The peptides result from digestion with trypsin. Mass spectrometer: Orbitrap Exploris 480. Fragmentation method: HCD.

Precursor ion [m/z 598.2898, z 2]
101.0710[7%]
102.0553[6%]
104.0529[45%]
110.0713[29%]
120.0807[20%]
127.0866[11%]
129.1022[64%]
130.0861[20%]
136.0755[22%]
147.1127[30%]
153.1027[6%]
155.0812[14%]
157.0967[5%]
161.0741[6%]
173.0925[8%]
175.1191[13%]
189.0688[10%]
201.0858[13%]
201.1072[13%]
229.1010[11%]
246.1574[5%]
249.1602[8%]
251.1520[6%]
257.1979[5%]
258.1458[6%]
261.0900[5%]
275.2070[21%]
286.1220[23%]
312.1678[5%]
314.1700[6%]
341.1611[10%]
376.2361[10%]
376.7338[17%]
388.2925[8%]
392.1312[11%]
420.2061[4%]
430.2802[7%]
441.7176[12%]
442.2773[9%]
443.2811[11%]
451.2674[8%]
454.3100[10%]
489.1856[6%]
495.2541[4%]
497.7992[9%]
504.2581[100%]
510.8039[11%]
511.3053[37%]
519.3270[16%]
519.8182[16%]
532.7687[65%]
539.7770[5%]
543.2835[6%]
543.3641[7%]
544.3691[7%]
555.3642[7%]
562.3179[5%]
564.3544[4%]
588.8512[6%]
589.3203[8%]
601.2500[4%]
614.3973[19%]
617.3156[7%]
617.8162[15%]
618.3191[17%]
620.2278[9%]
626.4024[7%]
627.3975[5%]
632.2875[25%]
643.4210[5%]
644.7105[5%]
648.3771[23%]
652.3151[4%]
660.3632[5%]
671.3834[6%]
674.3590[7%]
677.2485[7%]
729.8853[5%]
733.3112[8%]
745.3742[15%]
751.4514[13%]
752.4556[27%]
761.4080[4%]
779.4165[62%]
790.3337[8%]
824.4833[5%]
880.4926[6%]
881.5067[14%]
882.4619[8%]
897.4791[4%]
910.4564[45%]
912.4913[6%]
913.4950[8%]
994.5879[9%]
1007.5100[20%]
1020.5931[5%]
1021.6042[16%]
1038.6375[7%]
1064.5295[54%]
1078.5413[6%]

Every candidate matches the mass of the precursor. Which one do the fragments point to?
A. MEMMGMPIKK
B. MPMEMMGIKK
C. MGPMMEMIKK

It's C: MGPMMEMIKK. b and y ion matches: 7 for A, 8 for B and 14 for C.

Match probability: 99%
Fragment assignments:
imm(E) 102.0553
imm(M) 104.0529
internal GP-CO 127.0866
y1-H2O 129.1022
y1-NH3 130.0861
y1 147.1127
internal GP 155.0812
a2 161.0741
b2 189.0688
internal PM-CO 201.1072
internal PM 229.1010
y2-H2O 257.1979
internal ME 261.0900
y2 275.2070
b3 286.1220
y3 388.2925
internal MME 392.1312
internal PMME 489.1856
y8-H2O^2 495.2541
y8^2 504.2581
y4 519.3270
y9^2 532.7687
internal PMMEM 620.2278
y5 648.3771
b6 677.2485
internal PMMEMI 733.3112
y6-H2O 761.4080
y6 779.4165
y7 910.4564
y8 1007.5100
y9 1064.5295
Probable co-eluting peptide: AELEHALALAR (2+, m/z 597.34): y1 175.1191, b2 201.0858, y2 246.1574, b3 314.1700, y4 430.2802, y5 543.3641, y6 614.3973